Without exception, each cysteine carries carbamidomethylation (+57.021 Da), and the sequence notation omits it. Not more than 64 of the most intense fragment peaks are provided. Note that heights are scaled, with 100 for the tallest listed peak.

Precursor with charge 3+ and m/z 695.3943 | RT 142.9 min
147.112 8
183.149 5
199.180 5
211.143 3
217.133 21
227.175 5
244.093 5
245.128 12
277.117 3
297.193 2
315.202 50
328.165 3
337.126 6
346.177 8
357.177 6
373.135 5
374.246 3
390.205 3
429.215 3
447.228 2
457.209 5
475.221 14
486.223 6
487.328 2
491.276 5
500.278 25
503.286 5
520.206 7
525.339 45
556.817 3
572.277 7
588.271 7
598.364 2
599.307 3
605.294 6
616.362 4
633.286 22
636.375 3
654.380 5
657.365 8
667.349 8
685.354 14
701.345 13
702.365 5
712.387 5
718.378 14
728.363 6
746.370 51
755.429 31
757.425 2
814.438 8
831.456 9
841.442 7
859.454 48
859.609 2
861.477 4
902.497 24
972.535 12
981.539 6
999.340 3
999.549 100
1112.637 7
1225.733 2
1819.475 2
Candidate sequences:
1. IGGEEFLLILPFTEPLPAK | 99%
Mods: none | Chemical formula: C101H158N20O27 | Monoisotopic mass: 2083.1605 Da | Precursor error: +0.3 ppm | Share of listed intensity explained: 85% | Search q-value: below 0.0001 | Precursor neutral mass: 2083.161 Da | Residues whose order the peaks leave open: I1-E4, P15-L16, P17-A18
Peaks accounted for: y1 147.112; LP-CO internal 183.149; LL-CO internal 199.180; LP internal 211.143; PF-CO internal 217.133; LL internal 227.175; GGE internal 244.093; PF internal 245.128; EF internal 277.117; y3-H2O 297.193; y3 315.202; PFT-H2O internal 328.165; PFT internal 346.177; b4 357.177; GGEE internal 373.135; FLL internal 374.246; PFTE internal 475.221; b5 486.223; FLLI internal 487.328; y9-H2O++ 491.276; y9++ 500.278; EFLL internal 503.286; y5 525.339; y10++ 556.817; a6 605.294; b6 633.286; y6-H2O 636.375; y6 654.380; PFTEPL internal 685.354; a7 718.378; b7-H2O 728.363; b7 746.370; y7 755.429; a8 831.456; b8-H2O 841.442; b8 859.454; y8 902.497; b9 972.535; y9-H2O 981.539; y9 999.549; y10 1112.637

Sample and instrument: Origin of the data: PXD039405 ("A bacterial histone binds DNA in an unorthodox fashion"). The sample: organism: Bdellovibrio bacteriovorus; material: cells; extract: whole cell extract; method: Q Exactive, HCD, 120 min gradient. The proteins were cleaved with trypsin. The method of fragmentation was HCD.